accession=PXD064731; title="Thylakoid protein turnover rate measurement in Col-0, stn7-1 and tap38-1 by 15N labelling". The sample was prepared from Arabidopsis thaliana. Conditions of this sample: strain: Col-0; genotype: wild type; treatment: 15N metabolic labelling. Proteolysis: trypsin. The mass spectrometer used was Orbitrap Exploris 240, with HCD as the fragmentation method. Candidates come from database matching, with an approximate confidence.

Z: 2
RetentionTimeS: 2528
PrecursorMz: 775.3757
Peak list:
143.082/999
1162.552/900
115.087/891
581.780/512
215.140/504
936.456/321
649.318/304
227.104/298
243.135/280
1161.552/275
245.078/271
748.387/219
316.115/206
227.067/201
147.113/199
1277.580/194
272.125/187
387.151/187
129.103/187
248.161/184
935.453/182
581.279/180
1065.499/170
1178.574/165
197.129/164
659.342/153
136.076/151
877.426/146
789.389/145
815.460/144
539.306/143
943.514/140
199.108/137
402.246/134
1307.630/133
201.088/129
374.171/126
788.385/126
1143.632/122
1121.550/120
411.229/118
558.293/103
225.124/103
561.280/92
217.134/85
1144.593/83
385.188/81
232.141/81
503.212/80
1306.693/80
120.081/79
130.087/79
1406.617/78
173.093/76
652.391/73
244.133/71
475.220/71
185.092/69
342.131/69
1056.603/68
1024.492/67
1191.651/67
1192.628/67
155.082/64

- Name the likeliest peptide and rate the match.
  EIEGPFEVGSDGSVK
Assignment confidence: 99%
Also possible: n/a

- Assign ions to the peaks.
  {"147.113": "y1", "649.318": "y7", "748.387": "y8", "877.426": "y9", "1024.492": "y10", "1121.550": "y11", "561.280": "y11^2", "1178.574": "y12", "243.135": "b2", "129.103": "y1-H2O", "130.087": "y1-NH3", "1161.552": "y12-NH3", "581.279": "y12-NH3^2", "225.124": "b2-H2O", "215.140": "a2", "374.171": "internal-PFE", "120.081": "immonium F"}

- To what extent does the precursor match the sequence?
  The calculated value is m/z 775.3727, and the resulting error is +3.9 ppm.

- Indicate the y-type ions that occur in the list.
  y1, y7, y8, y9, y10, y11 and y12.